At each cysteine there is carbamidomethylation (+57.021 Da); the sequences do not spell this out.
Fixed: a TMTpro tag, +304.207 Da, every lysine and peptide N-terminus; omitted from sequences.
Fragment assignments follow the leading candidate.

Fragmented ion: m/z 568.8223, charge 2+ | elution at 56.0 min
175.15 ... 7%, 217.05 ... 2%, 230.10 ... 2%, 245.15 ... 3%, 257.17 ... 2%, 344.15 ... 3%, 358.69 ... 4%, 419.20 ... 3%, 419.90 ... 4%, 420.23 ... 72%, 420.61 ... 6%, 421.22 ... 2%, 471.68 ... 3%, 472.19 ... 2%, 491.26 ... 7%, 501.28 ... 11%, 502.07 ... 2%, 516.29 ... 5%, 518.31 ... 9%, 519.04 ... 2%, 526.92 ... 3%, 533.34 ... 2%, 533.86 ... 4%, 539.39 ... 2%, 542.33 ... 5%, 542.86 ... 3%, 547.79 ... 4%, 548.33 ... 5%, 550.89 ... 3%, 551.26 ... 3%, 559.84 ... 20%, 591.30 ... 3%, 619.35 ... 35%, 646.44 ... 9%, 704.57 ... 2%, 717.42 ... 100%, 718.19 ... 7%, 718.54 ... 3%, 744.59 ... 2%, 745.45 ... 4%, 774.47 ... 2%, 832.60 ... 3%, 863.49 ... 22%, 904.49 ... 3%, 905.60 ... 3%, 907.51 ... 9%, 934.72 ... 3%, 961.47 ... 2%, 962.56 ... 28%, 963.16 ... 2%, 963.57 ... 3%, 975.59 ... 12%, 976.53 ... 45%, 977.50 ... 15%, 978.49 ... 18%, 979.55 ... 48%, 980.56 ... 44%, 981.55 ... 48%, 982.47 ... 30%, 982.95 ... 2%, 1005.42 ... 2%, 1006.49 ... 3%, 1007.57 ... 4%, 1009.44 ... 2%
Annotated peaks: y1 +R (175.15); y4 +PFV (518.31); y6 +GA (646.44); y7 +A (717.42); b1 +D (420.23); b2 +A (491.26); b3 +G (548.33); b4 +A (619.35); b6 +PF (863.49); b7 +V (962.56); y2-NH3 (257.17); y4-NH3 (501.28); prec-H2O 2+ (559.84)
Potential peptides:
#1 DAGAPFVR, probability 99%
Molecular formula: C45[13C]7H82N12[15N]2O14
Monoisotopic mass: 1135.6310 Da
Matched intensity: 45%
Protein: Probable N-succinyldiaminopimelate aminotransferase DapC (KY5_4247c, A0A291QCT9)

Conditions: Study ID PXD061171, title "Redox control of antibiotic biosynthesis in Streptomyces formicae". Sample from Streptomyces formicae. Conditions of this sample: material: whole-cell biomass; medium: SFM agar; time: 5 days growth. The peptides come from proteins digested with trypsin. The mass spectrometer used was Orbitrap Eclipse, with CID as the fragmentation method. MS2 resolution: low (0.5 m/z tolerance).